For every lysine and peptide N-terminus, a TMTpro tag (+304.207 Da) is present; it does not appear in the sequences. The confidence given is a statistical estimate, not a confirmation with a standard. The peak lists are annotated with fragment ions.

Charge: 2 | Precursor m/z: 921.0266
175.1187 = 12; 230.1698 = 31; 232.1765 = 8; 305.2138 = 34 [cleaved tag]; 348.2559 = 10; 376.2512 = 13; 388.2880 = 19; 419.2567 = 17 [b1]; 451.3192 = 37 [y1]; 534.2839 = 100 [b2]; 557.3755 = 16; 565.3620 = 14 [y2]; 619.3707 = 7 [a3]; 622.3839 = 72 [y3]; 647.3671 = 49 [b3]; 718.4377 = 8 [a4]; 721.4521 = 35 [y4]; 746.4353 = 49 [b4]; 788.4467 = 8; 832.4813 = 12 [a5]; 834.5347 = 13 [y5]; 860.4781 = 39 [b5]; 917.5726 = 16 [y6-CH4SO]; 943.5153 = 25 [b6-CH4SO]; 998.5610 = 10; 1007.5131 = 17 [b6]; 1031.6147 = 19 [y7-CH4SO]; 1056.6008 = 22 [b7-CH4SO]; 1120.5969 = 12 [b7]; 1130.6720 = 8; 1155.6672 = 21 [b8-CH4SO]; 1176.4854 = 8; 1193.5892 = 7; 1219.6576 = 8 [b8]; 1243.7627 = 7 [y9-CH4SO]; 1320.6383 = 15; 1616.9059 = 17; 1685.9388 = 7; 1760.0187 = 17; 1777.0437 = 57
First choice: NDIVNM[Oxidation]LVGNK
Est. probability: 0.99
PTMs: oxidation on M6
Chemical formula: C67[13C]14H139N17[15N]4O24S
Calculated mass: 1840.0374 Da
Mass error: +0.7 ppm
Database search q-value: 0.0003
Protein: Ras-related protein Rab-18 (Rab18, P35293)
Organism: Mus musculus
Precursor neutral mass: 1840.039 Da
Residues whose order the peaks leave open: none

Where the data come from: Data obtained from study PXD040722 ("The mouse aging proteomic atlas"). Sampled organism(s): Mus musculus. Sample conditions: strain: C57BL/6J; genotype: wild type; mixed in run: ages 6, 15, 24 and 30 months. Peptides were generated by digestion with trypsin. Acquired on Orbitrap Fusion Lumos.